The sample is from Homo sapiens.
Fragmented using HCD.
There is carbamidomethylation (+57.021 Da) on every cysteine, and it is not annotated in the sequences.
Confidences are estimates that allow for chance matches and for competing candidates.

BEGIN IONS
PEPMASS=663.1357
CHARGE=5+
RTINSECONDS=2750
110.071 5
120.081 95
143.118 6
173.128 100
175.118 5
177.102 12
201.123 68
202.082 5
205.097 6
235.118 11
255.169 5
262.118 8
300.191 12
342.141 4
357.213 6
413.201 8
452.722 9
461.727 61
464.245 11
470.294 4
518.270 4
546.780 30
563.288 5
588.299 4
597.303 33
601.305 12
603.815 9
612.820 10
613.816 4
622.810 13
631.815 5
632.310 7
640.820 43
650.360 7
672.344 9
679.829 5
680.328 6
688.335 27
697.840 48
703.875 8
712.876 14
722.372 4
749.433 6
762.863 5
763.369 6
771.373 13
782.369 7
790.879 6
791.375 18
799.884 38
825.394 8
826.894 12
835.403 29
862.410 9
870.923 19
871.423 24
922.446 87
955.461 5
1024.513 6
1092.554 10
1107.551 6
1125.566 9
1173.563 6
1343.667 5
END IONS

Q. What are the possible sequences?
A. SLVGLQTLHPYNTFAAGFNSTGLPHSHSTTR
Conf.: confident, 99%

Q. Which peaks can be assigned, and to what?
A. 175.118 -> y1 | 464.245 -> y4 | 601.305 -> y5 | 688.335 -> y6 | 825.394 -> y7 | 413.201 -> y7 2+ | 922.446 -> y8 | 461.727 -> y8 2+ | 518.270 -> y9 2+ | 1092.554 -> y10 | 546.780 -> y10 2+ | 597.303 -> y11 2+ | 640.820 -> y12 2+ | 697.840 -> y13 2+ | 771.373 -> y14 2+ | 799.884 -> y15 2+ | 835.403 -> y16 2+ | 870.923 -> y17 2+ | 201.123 -> b2 | 300.191 -> b3 | 357.213 -> b4 | 470.294 -> b5 | 712.876 -> b13 2+ | 452.722 -> y8-H2O 2+ | 588.299 -> y11-H2O 2+ | 631.815 -> y12-H2O 2+ | 632.310 -> y12-NH3 2+ | 762.863 -> y14-NH3 2+ | 790.879 -> y15-H2O 2+ | 791.375 -> y15-NH3 2+ | 826.894 -> y16-NH3 2+ | 862.410 -> y17-NH3 2+ | 703.875 -> b13-H2O 2+ | 173.128 -> a2 | 177.102 -> internal GF-CO | 202.082 -> internal NS | 205.097 -> internal GF | 235.118 -> internal HP | 262.118 -> internal FN | 110.071 -> imm(H) | 120.081 -> imm(F) | 763.369 -> y14-NH3 2+ isotope | 871.423 -> y17 2+ isotope

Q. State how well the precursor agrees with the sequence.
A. Theoretical m/z 663.1369; mass error -1.9 ppm.

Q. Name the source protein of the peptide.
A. Neuroligin-3 (NLGN3, Q9NZ94), residues 817 to 847.

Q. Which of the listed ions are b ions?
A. b2, b3, b4, b5 and b13.

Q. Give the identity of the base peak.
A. The annotation at m/z 173.128 is a2, which stands for the first 2 residues (SL), charge 1+, minus CO.